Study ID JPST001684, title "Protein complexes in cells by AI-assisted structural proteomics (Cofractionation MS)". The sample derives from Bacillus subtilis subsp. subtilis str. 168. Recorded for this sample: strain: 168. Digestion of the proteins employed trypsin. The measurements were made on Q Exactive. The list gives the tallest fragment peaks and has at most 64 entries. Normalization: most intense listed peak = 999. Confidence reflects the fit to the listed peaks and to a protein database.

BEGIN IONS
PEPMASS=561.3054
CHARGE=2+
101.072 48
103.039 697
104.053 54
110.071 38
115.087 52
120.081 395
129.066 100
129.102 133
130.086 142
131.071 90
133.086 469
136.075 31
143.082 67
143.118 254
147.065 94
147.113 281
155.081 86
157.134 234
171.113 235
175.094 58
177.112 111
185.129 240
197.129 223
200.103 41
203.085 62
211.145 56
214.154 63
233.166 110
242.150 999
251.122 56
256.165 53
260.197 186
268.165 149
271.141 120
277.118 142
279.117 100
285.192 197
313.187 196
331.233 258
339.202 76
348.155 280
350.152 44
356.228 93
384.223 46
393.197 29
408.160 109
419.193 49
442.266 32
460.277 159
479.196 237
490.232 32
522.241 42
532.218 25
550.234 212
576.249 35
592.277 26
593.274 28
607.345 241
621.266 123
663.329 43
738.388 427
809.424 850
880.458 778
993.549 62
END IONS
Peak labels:
b3 242.150
y7 809.424
y8 880.458
y6 738.388
imm. F 120.081
y1 147.113
int FEA 348.155
y3 331.233
int GL-CO 143.118
y5 607.345
int LA 185.129
int AMFE 479.196
int GL 171.113
int LA-CO 157.134
a4 285.192
b4 313.187
y2 260.197
y4 460.277
y1-NH3 130.086
int FE 277.118
y1-H2O 129.102
int MFE 408.160
b2 129.066
int MF 279.117
a5 356.228
int AA 143.082
a3 214.154
y9 993.549
int AM 203.085
int MF-CO 251.122
imm. M 104.053
int LAA 256.165
int AA-CO 115.087
a2 101.072
b5 384.223
int AMF 350.152
y4-H2O 442.266
Top candidate: AGLAAMFEAIK
Match confidence: 99%
Modifications: none
Theoretical neutral mass: 1120.5951 Da
Precursor error: +1.1 ppm
Share of listed intensity explained: 72%
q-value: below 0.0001
Protein match: Uncharacterized protein YqjE (yqjE, P54542)
Observed mass: 1120.596 Da
Residues whose order the peaks leave open: A1-G2